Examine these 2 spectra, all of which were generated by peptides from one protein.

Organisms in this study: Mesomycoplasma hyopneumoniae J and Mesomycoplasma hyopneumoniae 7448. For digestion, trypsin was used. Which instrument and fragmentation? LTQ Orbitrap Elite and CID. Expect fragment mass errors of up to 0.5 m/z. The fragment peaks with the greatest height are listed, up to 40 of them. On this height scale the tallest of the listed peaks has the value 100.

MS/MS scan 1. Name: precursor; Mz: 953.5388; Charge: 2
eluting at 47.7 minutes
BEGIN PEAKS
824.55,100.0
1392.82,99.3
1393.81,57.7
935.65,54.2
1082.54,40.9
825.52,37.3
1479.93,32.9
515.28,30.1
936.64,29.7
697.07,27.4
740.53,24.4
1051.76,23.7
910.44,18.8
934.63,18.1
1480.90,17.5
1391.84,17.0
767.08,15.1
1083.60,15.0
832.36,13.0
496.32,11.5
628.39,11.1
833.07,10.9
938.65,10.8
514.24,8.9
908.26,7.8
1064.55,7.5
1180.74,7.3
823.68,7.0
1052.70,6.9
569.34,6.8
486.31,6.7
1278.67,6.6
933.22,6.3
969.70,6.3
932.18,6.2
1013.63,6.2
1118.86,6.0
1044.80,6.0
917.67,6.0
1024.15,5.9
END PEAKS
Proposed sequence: EILASPDEVQPVINILR
ID confidence: 99%
Peaks accounted for: 486.31 (a5), 496.32 (b5-H2O), 514.24 (b5), 515.28 (y4), 628.39 (y5), 697.07 (y12 2+), 740.53 (y13 2+), 767.08 (y14-H2O 2+), 823.68 (y15-H2O 2+), 824.55 (y7), 825.52 (y7 iso1), 832.36 (y15 2+), 934.63 (y8-H2O), 1051.76 (y9), 1052.70 (y9 iso1), 1064.55 (b10-H2O), 1082.54 (b10), 1083.60 (b10 iso1), 1180.74 (y10), 1391.84 (b13), 1392.82 (y12), 1393.81 (y12 iso1), 1479.93 (y13), 1480.90 (y13 iso1)

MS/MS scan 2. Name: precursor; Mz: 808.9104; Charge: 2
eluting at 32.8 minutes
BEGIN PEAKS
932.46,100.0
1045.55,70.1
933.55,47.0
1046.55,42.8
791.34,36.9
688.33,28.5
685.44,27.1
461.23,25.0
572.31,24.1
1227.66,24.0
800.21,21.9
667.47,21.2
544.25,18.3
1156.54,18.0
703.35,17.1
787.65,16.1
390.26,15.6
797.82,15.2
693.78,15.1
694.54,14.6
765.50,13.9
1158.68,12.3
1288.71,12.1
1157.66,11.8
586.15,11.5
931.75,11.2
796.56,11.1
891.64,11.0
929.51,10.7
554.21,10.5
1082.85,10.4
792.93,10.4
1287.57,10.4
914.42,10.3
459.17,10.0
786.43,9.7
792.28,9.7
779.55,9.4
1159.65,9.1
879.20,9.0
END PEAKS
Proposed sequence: TEVELIEDNIAGDAK
ID confidence: 99%
Peaks accounted for: 390.26 (y4), 459.17 (b4), 461.23 (y5), 544.25 (a5), 554.21 (b5-H2O), 572.31 (b5), 667.47 (b6-H2O), 685.44 (b6), 688.33 (y7), 786.43 (y8-NH3 or a7), 800.21 (precursor-H2O 2+), 914.42 (y9-H2O), 929.51 (b8), 932.46 (y9), 933.55 (y9 iso1), 1045.55 (y10), 1046.55 (y10 iso1), 1156.54 (b10), 1157.66 (b10 iso1), 1158.68 (y11), 1159.65 (y11 iso1), 1227.66 (b11), 1287.57 (y12)

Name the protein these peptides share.
Adhesin (MHJ_0194, Q4AAD6, Mesomycoplasma hyopneumoniae).

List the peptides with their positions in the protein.
EILASPDEVQPVINILR (295-311), TEVELIEDNIAGDAK (1040-1054).

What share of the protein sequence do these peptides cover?
32 of the 1092 residues, or 3%.